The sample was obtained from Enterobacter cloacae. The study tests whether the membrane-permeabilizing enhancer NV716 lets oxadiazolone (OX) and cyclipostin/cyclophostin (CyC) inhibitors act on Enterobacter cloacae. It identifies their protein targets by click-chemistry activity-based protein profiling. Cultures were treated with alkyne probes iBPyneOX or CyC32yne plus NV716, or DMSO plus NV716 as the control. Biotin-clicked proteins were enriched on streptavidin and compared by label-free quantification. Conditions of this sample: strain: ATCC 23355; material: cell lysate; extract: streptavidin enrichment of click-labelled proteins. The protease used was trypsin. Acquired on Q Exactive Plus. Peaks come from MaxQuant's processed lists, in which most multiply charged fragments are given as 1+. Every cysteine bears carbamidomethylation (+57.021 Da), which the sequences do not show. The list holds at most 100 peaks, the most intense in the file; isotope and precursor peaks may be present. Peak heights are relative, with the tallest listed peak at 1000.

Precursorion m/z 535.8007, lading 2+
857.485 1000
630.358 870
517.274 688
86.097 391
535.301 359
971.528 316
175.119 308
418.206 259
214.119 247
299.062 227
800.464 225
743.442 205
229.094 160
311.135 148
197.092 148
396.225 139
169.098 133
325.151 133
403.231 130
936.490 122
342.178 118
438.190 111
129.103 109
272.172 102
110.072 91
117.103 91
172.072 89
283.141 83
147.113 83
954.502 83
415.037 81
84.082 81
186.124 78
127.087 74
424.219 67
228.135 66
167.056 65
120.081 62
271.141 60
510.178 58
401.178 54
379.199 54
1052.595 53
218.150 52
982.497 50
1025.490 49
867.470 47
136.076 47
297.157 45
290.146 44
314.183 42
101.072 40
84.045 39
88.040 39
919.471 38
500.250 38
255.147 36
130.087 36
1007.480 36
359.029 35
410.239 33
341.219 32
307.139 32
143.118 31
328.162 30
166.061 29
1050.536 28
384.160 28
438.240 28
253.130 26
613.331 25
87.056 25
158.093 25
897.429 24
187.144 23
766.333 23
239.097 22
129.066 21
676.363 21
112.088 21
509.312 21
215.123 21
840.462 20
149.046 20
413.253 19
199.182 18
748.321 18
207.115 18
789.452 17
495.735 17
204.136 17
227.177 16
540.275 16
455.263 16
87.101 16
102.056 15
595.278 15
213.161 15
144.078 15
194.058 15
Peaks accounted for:
  175.119 y1 +R
  290.146 y2 +D
  418.206 y3 +Q
  517.274 y4 +V
  630.358 y5 +L
  743.442 y6 +L
  800.464 y7 +G
  857.485 y8 +G
  971.528 y9 +N
  214.119 b2 +VN
  271.141 b3 +G
  328.162 b4 +G
  158.093 y1-NH3
  401.178 y3-NH3
  500.250 y4-NH3
  613.331 y5-NH3
  840.462 y8-NH3
  954.502 y9-NH3
  197.092 b2-NH3
  253.130 b3-H2O
  311.135 b4-NH3
  424.219 b5-NH3
  186.124 a2
  144.078 internal NG-CO
  172.072 internal NG
  199.182 internal LL-CO
  213.161 internal LV
  227.177 internal LL
  228.135 internal VQ
  229.094 internal NGG
  341.219 internal LVQ
  342.178 internal NGGL
  84.045 immonium Q-NH3
  86.097 immonium L/I
  87.056 immonium N
  88.040 immonium D
  101.072 immonium Q
  112.088 immonium R-NH3
  87.101 immonium L/I 13C
  215.123 b2 13C
ID: VNGGLLVQDR [0.99]
Chemical formula: C45H79N15O15; Error: -1.1 ppm; Intensity explained: 63%; Order taken from the database: none